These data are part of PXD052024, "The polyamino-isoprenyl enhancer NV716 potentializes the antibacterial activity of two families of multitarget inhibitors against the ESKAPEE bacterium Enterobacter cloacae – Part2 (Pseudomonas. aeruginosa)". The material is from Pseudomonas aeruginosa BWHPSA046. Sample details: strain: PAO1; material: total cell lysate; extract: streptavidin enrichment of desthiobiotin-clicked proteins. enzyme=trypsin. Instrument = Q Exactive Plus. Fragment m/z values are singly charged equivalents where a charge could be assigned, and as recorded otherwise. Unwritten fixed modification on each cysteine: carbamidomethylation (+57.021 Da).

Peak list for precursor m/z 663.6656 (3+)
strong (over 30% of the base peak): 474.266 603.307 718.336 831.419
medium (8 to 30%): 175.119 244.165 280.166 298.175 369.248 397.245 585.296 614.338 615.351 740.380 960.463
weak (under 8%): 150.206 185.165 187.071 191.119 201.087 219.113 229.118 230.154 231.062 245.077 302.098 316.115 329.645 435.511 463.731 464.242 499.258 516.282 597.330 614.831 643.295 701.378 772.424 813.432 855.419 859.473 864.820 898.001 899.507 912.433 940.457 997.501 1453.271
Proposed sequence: FAPSLVIDDAEIDEGLER
Estimated confidence: 99%
Other candidates: none in contention
Elemental formula: C87H137N21O32 | Mass error: +0.6 ppm | Explained intensity: 74% | From protein: Succinylornithine transaminase/acetylornithine aminotransferase (aruC, O30508) | Protein positions: 378-395 | Organism: Pseudomonas aeruginosa | Precursor neutral mass: 1987.975 Da | Residues the ladder does not order: F1-A2, P3-L5, I7-A10, G15-E17
Identified fragments:
175.119  y1 +R
474.266  y4 +GLE
603.307  y5 +E
718.336  y6 +D
831.419  y7 +I
960.463  y8 +E
219.113  b2 +FA
516.282  b5 +PSL
615.351  b6 +V
585.296  y5-H2O
191.119  a2
187.071  internal DA
201.087  internal AE
229.118  internal ID
231.062  internal DD
245.077  internal DE
280.166  internal PSL-H2O
298.175  internal PSL
302.098  internal DDA
316.115  internal DAE
397.245  internal PSLV